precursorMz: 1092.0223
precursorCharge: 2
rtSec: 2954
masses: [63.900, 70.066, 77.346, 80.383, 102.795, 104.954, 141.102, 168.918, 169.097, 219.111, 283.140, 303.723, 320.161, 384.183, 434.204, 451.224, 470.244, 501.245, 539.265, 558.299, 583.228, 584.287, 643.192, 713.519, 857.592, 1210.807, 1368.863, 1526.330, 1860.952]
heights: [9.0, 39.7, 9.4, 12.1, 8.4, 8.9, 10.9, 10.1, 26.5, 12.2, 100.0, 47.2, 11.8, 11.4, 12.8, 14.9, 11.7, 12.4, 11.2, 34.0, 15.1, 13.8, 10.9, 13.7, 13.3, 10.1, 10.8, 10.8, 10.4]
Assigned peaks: 70.07 immonium P | 219.11 b2 | 283.14 PAN internal | 320.16 b3 | 470.24 b5-H2O | 558.30 y5 | 584.29 b6-H2O
Proposed peptide: FATPANPAPELSENGEPGQTR
Est. probability: 0.60

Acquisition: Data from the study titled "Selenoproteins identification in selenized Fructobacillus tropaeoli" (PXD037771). Source species: Fructobacillus tropaeoli. The sample: strain: CRL 2034; material: cell-free extract; medium: MRSf; time: 24 h growth; extract: size-exclusion chromatography selenium peak fraction, trypsin digest. The digesting enzyme was trypsin. Data were collected with HCD fragmentation on Q Exactive HF.